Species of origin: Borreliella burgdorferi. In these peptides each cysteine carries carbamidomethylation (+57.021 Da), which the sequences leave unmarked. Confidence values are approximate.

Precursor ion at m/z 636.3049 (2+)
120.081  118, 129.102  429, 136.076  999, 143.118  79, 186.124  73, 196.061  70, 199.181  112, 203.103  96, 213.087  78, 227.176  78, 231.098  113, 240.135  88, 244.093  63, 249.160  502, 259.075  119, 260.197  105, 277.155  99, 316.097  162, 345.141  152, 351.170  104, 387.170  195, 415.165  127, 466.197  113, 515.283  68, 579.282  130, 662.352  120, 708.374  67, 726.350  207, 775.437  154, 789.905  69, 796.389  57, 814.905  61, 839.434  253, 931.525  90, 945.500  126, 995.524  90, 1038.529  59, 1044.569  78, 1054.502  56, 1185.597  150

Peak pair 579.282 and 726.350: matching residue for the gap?
gap=147.068; residue=phenylalanine (F); residue mass=147.068

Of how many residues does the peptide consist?
11 residues in total.

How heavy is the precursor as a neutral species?
In daltons, 1270.595, from (m/z − 1.00728) × 2.

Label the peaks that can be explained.
y3 +M(ox)GK = 351.170 | y4 +D = 466.197 | y5 +I = 579.282 | y6 +F = 726.350 | y7 +L = 839.434 | y9 +GV = 995.524 | y1-H2O = 129.102 | y2-H2O = 186.124 | y5-CH4SO = 515.283 | y6-CH4SO = 662.352 | y7-CH4SO = 775.437 | y9-CH4SO = 931.525 | b2-CH4SO = 213.087 | b2-H2O = 259.075 | b3-H2O = 316.097 | b4-H2O = 415.165 | F immonium = 120.081

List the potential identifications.
EM(ox)GVLFIDM(ox)GK [99%]

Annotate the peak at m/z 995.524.
The m/z 995.524 peak is y9, meaning the last 9 residues (GVLFIDMGK), charge 1+.

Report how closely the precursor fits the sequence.
The m/z should be 636.3041 in theory, so the error is +1.2 ppm.